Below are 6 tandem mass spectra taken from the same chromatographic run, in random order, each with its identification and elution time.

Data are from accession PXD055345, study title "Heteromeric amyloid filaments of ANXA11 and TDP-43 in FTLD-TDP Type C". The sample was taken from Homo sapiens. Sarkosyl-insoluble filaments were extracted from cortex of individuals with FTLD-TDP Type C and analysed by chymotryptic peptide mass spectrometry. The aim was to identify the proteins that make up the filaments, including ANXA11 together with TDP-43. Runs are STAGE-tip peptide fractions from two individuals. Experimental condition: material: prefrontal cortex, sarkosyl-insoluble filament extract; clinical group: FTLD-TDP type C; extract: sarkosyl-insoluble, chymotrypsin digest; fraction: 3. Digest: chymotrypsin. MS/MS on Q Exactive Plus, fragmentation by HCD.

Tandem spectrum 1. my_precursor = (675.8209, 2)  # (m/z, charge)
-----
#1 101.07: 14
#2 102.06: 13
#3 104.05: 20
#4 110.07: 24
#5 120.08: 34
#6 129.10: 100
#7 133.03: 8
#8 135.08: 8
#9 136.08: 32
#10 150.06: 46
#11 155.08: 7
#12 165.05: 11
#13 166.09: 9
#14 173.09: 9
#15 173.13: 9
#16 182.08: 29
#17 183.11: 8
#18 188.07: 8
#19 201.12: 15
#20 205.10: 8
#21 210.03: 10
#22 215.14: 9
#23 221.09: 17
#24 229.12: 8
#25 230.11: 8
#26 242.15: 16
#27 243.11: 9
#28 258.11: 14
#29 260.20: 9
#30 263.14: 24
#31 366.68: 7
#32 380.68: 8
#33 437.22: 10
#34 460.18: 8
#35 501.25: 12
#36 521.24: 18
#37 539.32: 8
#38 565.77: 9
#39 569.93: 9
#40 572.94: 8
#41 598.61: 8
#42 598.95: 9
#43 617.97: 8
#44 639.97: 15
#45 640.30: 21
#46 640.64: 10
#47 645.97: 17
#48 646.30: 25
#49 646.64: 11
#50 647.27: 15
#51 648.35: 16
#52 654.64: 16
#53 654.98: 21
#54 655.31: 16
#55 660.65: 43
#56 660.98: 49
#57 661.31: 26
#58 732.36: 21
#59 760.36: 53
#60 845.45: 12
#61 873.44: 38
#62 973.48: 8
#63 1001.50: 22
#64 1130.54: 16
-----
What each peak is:
760.36 b7
150.06 y1
873.44 b8
1001.50 b9
732.36 a7
640.30 y11++
104.05 immonium M
221.09 y2
1130.54 b10
647.27 b6
101.07 immonium Q
102.06 immonium E
845.45 a8
501.25 b9++
437.22 b8++
565.77 b10++
380.68 b7++
460.18 y4-H2O
Proposed sequence: AARC[+57.0215]GMILQEAM - high, 99%
RT: 70.8 min

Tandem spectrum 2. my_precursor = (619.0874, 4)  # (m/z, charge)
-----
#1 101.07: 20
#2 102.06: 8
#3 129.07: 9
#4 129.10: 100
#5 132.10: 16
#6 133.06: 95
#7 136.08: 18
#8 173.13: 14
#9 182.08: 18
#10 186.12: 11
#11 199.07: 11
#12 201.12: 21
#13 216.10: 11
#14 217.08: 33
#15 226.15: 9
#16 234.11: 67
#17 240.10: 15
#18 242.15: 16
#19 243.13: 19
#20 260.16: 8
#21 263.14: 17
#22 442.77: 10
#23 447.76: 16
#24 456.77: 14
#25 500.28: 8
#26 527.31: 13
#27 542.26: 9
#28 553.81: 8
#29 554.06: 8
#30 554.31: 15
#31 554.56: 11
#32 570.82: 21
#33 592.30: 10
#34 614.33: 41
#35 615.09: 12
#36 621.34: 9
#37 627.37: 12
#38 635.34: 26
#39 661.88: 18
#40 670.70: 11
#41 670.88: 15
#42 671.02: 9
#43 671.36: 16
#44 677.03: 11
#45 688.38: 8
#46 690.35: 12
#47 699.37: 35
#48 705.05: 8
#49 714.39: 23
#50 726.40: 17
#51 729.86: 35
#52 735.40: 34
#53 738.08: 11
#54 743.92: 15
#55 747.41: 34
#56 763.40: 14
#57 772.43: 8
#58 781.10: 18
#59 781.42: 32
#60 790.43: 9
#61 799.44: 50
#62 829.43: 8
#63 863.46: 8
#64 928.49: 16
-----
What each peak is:
133.06 y1
234.11 y2
799.44 b8
614.33 b6
729.86 b14++
747.41 b21+++
217.08 y2-NH3
714.39 b20+++
201.12 internal-IS
101.07 immonium Q
243.13 internal-EI
781.10 b22+++
447.76 b9-H2O++
173.13 internal-IS-CO
456.77 b9++
216.10 y2-H2O
186.12 internal-GK
102.06 immonium E
772.43 y21+++
829.43 b16++
500.28 b10++
Proposed sequence: GTIRADGKISEQSDAKLKEIVTN - high, 99%
RT: 53.6 min

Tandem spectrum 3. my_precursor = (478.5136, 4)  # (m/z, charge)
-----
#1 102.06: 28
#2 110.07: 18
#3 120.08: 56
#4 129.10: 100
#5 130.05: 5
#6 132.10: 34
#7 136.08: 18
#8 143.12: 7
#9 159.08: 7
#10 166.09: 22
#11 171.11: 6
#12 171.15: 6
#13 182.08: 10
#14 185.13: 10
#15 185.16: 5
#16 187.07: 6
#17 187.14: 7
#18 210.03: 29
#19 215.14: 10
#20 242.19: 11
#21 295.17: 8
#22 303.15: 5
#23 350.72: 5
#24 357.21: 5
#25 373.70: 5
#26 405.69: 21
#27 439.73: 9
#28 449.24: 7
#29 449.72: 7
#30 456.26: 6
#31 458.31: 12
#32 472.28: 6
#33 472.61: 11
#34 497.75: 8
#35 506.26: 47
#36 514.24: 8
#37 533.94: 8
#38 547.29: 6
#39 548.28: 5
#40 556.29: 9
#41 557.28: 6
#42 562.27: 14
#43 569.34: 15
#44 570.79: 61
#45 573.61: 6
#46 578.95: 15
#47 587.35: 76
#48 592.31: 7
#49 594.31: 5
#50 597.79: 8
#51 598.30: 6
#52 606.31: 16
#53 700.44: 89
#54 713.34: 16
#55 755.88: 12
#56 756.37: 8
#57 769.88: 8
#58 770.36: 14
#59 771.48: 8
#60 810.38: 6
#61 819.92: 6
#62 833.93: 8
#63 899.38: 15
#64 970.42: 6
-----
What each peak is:
700.44 y6
587.35 y5
570.79 b10++
506.26 b9++
132.10 y1
102.06 immonium E
606.31 b11++
569.34 y5-H2O
562.27 b10-NH3++
458.31 y4
242.19 b2
185.13 internal-AL
556.29 b15+++
833.93 b15++
497.75 b9-NH3++
597.79 b11-NH3++
449.24 b8++
143.12 internal-GL-CO
171.11 internal-GL
456.26 internal-LERG
357.21 b3
350.72 y6++
Proposed sequence: IKN[+0.9840]SRPEANEALERGLL - fairly high, 95%
RT: 61.7 min

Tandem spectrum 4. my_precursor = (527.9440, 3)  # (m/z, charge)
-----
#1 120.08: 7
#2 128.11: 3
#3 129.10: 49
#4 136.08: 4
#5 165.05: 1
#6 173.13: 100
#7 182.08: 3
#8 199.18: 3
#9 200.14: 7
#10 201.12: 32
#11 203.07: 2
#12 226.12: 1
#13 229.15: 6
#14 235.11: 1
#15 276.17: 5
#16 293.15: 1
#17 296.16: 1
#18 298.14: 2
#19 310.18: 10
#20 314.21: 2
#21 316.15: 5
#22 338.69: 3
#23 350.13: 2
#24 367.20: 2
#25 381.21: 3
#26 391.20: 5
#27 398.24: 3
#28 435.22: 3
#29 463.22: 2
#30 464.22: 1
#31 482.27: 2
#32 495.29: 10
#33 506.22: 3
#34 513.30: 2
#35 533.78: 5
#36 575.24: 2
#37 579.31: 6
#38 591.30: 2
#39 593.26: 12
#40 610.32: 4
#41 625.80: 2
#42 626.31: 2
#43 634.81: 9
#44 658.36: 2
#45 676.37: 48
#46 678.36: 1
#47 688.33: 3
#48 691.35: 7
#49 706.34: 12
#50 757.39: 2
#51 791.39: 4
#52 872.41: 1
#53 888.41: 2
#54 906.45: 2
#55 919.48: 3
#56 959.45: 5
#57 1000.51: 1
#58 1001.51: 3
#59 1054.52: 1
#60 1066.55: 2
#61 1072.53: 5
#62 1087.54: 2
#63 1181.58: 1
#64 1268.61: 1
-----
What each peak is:
173.13 a2
676.37 y6
201.12 b2
495.29 internal-PPTAK
310.18 y2
634.81 y11++
120.08 immonium F
691.35 y12++
200.14 internal-AK
579.31 y5
391.20 internal-DFK
316.15 internal-ISD
533.78 y9++
276.17 internal-FK
791.39 y7
136.08 immonium Y
506.22 internal-DFKD
338.69 y6++
919.48 y8
398.24 internal-PTAK
381.21 y3
182.08 y1
298.14 internal-ISD-H2O
658.36 y6-H2O
591.30 y10++
367.20 internal-PPTA
463.22 internal-ISDF
203.07 internal-SD
350.13 internal-SDF
626.31 y11-H2O++ 13C
314.21 b3
625.80 y11-H2O++
1066.55 y9
293.15 y2-NH3
1268.61 y11
1181.58 y10
296.16 internal-PPT
Proposed sequence: SLISDFKDPPTAKY - high, 99%
RT: 77.2 min

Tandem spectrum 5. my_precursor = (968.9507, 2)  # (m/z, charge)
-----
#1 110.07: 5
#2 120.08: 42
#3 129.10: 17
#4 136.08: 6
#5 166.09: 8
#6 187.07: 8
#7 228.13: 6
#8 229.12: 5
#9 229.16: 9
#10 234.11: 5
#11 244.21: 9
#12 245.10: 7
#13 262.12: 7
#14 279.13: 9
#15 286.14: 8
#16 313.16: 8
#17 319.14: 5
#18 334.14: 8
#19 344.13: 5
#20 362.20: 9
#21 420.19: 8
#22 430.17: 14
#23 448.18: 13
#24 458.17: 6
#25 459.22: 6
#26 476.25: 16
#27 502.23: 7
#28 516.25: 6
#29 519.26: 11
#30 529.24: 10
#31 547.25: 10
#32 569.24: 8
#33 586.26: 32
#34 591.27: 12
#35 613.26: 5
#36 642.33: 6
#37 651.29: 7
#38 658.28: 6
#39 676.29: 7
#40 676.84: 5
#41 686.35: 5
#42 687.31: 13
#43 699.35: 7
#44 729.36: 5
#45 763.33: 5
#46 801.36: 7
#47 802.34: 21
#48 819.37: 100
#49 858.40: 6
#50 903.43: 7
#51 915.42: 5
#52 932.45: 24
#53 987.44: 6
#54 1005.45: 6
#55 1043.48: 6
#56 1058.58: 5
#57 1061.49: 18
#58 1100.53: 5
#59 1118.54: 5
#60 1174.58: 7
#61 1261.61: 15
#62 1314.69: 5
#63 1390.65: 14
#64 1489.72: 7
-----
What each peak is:
819.37 y7
120.08 immonium F
586.26 internal-PMDNK
932.45 y8
802.34 y7-NH3
1061.49 y9
476.25 y4
1261.61 y11
1390.65 y12
430.17 b5-H2O
448.18 b5
687.31 y12-NH3++
591.27 y5
519.26 a6
547.25 b6
529.24 b6-H2O
362.20 y3
187.07 internal-GE
420.19 a5
286.14 internal-GEV
334.14 internal-FGE
1489.72 y13
262.12 b3
801.36 y7-H2O
676.29 b7
1174.58 y10
987.44 b10-H2O
458.17 internal-PMDN
1005.45 b10
1043.48 y9-H2O
858.40 b9-H2O
459.22 y4-NH3
658.28 b7-H2O
229.12 internal-EV
319.14 b4
915.42 y8-NH3
763.33 b8
234.11 y2
344.13 internal-PMD
1118.54 b11
1100.53 b11-H2O
Proposed sequence: GGFGEVESIELPMDNKTN - high, 99%
RT: 91.7 min

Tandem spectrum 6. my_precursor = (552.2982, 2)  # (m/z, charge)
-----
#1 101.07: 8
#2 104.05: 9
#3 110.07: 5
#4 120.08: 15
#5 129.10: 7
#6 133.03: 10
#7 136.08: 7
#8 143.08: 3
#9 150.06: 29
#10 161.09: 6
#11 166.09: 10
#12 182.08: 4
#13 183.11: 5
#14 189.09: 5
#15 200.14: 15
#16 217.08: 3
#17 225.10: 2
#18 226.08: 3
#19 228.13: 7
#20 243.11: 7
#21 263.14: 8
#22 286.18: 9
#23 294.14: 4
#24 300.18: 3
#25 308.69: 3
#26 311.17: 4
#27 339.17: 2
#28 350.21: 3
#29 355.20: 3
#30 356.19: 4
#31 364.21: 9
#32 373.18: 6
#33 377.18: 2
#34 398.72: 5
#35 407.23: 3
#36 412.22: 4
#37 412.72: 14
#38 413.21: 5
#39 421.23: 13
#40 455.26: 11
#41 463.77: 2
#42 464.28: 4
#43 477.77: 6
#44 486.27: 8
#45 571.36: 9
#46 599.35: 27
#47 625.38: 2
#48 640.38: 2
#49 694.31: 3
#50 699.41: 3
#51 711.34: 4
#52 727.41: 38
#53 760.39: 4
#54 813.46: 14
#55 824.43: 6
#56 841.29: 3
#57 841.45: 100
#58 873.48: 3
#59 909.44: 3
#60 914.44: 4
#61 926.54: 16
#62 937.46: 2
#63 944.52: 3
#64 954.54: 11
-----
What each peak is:
841.45 b7
727.41 b6
150.06 y1
599.35 b5
926.54 a8
200.14 internal-NI-CO
412.72 b7-NH3++
813.46 a7
421.23 b7++
954.54 b8
364.21 b6++
571.36 a5
104.05 immonium M
101.07 immonium Q
263.14 y2
486.27 b4
243.11 internal-QN
228.13 internal-NI
373.18 b3
477.77 b8++
189.09 a2
356.19 internal-IQN
412.22 b7-H2O++
355.20 b6-H2O++
699.41 a6
300.18 b5++
217.08 b2
377.18 y3
Proposed sequence: SERLIQNIM - high, 99%
RT: 71.9 min